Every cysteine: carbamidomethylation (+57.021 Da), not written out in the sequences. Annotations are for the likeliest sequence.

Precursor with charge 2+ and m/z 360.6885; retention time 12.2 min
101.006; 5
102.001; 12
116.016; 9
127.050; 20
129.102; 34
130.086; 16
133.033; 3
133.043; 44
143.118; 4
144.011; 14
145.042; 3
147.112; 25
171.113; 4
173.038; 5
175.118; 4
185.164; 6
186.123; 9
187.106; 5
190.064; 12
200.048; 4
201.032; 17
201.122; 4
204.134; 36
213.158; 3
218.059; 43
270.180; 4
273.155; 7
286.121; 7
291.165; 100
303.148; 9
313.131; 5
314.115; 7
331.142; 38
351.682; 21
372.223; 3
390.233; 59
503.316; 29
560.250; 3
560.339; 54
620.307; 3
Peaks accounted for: y1 +K 147.112, y2 +G 204.134, y3 +S 291.165, y4 +V 390.233, y5 +L 503.316, y6 +G 560.339, b2 +CG 218.059, b3 +L 331.142, y1-H2O 129.102, y1-NH3 130.086, y2-H2O 186.123, y2-NH3 187.106, y3-H2O 273.155, y4-H2O 372.223, b2-H2O 200.048, b3-H2O 313.131, a1 133.043, a2 190.064, a3 303.148, prec-H2O++ 351.682, int. GL-CO 143.118, int. GL 171.113, int. LV-CO 185.164, int. LV 213.158, int. GLV 270.180
Best hit: CGLVSGK, 0.99
Modifications: only the fixed ones
Elemental formula: C29H53N9O10S
Calculated mass: 719.3636 Da
Precursor mass error: -1.6 ppm
Bond coverage: 6 of 6
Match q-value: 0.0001
Residues the ladder does not order: none

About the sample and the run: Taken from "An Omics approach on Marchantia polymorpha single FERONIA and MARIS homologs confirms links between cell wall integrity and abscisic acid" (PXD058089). The sample was prepared from Marchantia polymorpha. Recorded for this sample: run type: fraction series; material: thallus with rhizoids; pooled conditions: Tak-1, Tak-2, Mpfer-1, Mpmri-1; extract: strong cation exchange fractionation; fraction: SCX fraction 5. The digestion used trypsin. The measurements used Q Exactive Plus as the mass spectrometer and HCD for fragmentation.